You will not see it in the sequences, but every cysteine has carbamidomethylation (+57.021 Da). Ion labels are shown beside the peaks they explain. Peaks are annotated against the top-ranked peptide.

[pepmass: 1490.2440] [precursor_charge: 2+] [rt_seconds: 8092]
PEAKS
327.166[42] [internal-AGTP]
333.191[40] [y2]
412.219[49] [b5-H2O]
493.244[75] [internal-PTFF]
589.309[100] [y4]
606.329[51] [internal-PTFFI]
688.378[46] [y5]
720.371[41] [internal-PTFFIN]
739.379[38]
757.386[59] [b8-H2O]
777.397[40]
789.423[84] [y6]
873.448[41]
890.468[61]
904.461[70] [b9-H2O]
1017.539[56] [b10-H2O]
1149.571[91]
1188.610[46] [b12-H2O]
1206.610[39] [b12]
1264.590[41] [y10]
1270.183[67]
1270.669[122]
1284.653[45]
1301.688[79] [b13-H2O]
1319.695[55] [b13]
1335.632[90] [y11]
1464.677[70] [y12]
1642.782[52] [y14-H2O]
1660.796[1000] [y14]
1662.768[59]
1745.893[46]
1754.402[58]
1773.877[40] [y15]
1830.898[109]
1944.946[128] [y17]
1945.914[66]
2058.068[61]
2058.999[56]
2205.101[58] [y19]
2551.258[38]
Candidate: TVAGTPTFFINGIPVEADSSWTVQQWK - near certain
Modifications: none; Elemental formula: C138H203N33O41; Theoretical neutral mass: 2978.4814 Da; Precursor error: -2.7 ppm; Matched intensity: 71%; Order not fixed by the main ion series: T1-F8, F9-I10, N11-G12, P14-V15, D18-W21, W26-K27

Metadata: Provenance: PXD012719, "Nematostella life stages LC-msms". Taxon: Nematostella vectensis. Proteolysis: trypsin. The mass spectrometer used was Q Exactive, with HCD as the fragmentation method.